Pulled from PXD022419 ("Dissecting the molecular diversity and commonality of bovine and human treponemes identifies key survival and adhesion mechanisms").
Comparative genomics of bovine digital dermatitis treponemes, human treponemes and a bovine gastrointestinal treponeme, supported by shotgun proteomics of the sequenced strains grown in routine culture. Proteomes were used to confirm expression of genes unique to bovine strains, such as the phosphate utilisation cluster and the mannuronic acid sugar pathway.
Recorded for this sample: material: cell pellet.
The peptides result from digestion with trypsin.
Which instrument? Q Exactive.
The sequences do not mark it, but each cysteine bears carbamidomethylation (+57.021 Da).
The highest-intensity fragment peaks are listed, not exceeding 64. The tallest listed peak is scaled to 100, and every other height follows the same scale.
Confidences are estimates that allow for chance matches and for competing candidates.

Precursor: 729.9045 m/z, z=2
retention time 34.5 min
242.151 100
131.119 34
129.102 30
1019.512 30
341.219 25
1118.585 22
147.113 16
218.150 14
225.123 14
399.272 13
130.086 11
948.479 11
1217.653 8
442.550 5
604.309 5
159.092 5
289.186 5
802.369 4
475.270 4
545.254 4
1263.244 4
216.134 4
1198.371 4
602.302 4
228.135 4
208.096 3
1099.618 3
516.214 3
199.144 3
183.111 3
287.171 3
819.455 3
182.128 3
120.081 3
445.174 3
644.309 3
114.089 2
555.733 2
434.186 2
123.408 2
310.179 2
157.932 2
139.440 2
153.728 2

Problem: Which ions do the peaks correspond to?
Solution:
| m/z | ion |
|---|---|
| 147.113 | y1 +K |
| 218.150 | y2 +A |
| 289.186 | y3 +A |
| 475.270 | y4 +W |
| 604.309 | y5 +E |
| 948.479 | y8 +SKE |
| 1019.512 | y9 +A |
| 1118.585 | y10 +V |
| 1217.653 | y11 +V |
| 242.151 | b2 +IQ |
| 341.219 | b3 +V |
| 129.102 | y1-H2O |
| 130.086 | y1-NH3 |
| 225.123 | b2-NH3 |
| 199.144 | internal VV |
| 216.134 | internal SK |
| 228.135 | internal QV |
| 287.171 | internal ASK |
| 445.174 | internal EEW |
| 159.092 | imm(W) |

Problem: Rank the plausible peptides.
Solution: IQVVASKEEWAAK
Confidence in the match: confident

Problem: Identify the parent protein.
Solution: Leucine--tRNA ligase (leuS, A0AAE6M7K1, Treponema phagedenis), residues 373 to 385.

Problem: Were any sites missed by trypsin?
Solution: The peptide has 1, after K7.